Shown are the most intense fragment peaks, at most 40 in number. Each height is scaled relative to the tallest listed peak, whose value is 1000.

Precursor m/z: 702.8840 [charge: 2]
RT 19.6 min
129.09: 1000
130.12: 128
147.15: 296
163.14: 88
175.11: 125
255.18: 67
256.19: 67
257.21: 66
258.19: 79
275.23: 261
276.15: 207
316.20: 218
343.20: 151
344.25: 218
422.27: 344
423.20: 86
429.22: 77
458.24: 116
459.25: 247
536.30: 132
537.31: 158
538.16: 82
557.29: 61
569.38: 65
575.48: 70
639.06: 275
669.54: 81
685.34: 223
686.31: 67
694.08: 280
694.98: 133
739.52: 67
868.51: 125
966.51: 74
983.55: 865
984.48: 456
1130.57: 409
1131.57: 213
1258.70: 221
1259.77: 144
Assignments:
| m/z | ion |
|---|---|
| 129.09 | a(1) |
| 147.15 | y(1) |
| 258.19 | y(2)-NH3 |
| 275.23 | y(2) |
| 422.27 | y(3) |
| 423.20 | y(3) M+1 |
| 537.31 | y(4) |
| 569.38 | b(5) |
| 694.08 | parent-H2O++ |
| 739.52 | b(7) |
| 868.51 | b(8) |
| 966.51 | b(9)-NH3 |
| 983.55 | b(9) |
| 984.48 | b(9) M+1 |
| 1130.57 | b(10) |
| 1131.57 | b(10) M+1 |
| 1258.70 | b(11) |
| 1259.77 | b(11) M+1 |
Best candidate: RLGQNGIEDFKK
How sure: 0.99
Modified residues: none | Chemical formula: C61H101N19O19 | Theoretical neutral mass: 1403.7521 Da | Error: +0.9 ppm | Share of listed intensity explained: 64% | Backbone bonds with an ion: 6 of 11 | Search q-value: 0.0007 | Observed mass: 1403.753 Da

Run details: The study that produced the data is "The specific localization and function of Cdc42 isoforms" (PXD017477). Source species: Homo sapiens. The sample: strain: HEK; material: cell lysate; extract: GFP-Trap immunoprecipitation, on-bead trypsin/LysC digest; time: 2 days after transfection. enzyme=trypsin. Fragment spectra were generated by HCD and measured on Orbitrap Fusion. Fragments were measured at unit resolution, so match them within 0.5 m/z.